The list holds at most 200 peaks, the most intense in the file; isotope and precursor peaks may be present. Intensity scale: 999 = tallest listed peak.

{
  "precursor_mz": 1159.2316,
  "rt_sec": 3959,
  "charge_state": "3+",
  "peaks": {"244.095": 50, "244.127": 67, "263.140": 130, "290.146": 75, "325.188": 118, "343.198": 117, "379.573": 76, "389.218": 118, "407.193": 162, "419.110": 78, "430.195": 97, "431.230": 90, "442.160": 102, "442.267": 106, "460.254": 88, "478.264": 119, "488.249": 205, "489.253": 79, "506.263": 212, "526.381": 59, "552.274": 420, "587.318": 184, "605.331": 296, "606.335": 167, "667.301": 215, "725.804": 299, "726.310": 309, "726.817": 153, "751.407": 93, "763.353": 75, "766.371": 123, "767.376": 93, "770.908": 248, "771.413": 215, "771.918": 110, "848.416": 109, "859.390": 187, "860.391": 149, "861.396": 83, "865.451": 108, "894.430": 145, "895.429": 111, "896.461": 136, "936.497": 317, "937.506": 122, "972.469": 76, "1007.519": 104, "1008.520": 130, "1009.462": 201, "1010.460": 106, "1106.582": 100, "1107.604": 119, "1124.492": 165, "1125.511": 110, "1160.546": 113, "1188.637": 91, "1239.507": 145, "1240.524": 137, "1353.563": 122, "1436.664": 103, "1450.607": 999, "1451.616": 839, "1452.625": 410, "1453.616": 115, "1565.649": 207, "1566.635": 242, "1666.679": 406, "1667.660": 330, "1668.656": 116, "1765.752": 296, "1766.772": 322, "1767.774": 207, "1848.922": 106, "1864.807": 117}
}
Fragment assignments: 290.146 y2 +DR, 389.218 y3 +V, 552.274 y4 +Y, 667.301 y5 +D, 766.371 y6 +V, 894.430 y7 +Q, 1009.462 y8 +D, 1124.492 y9 +D, 1239.507 y10 +D, 1353.563 y11 +N, 1450.607 y12 +P, 725.804 y12++, 1565.649 y13 +D, 1666.679 y14 +T, 1765.752 y15 +V, 1864.807 y16 +V, 263.140 b2 +YV, 407.193 b4 +GS, 506.263 b5 +V, 605.331 b6 +V, 488.249 b5-H2O, 587.318 b6-H2O, 478.264 a5, 244.095 DQ internal, 244.127 VGS internal, 343.198 VGSV internal, 442.160 DPND internal, 489.253 b5-H2O 13C, 606.335 b6 13C, 726.310 y12++ 13C, 726.817 y12++ 13C2, 767.376 y6 13C, 895.429 y7 13C, 1010.460 y8 13C, 1451.616 y12 13C, 1452.625 y12 13C2
Best match: YVGSVVPILNNAQNAAVVTDPNDDDQVDYVDR, high, 99%
Theoretical neutral mass: 3474.6539 Da
Precursor mass error: +5.5 ppm
Share of listed intensity explained: 61%
Bond coverage: 19 of 31
Precursor neutral mass: 3474.673 Da

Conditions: Enzyme used for proteolysis: trypsin. The spectra were recorded with HCD fragmentation.